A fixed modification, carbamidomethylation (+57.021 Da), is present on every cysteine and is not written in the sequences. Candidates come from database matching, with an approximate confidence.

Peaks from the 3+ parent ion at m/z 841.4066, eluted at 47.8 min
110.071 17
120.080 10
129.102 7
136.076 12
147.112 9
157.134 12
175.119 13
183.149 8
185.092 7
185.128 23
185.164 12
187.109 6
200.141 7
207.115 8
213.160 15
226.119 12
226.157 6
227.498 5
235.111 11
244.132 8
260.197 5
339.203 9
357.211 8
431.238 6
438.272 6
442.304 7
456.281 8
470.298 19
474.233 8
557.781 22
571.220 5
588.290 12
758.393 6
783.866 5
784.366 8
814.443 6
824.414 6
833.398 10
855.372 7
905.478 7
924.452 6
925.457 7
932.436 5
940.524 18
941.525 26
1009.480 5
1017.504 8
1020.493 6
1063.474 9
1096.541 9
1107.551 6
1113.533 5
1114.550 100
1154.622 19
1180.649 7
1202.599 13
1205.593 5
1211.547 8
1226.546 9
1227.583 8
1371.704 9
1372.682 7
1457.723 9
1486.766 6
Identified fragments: {"147.112": "y1 +K", "431.238": "y3 +HF", "1063.474": "y9", "1226.546": "y10 +Y", "185.128": "b2 +LA", "824.414": "b15^2", "129.102": "y1-18", "157.134": "a2", "110.071": "immonium H", "120.080": "immonium F", "136.076": "immonium Y"}
Rank 1: LAVDFLSNEGHIYSTVDDDHFK
Match confidence: strong, 90%
Precursor error: +8.7 ppm
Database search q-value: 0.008
Neutral mass: 2521.198 Da

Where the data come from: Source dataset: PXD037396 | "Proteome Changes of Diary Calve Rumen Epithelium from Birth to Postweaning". Biological source: Bos taurus. Sample details: strain: Holstein; material: rumen epithelium. The peptides come from proteins digested with trypsin. The measurements used Q Exactive HF as the mass spectrometer and HCD for fragmentation.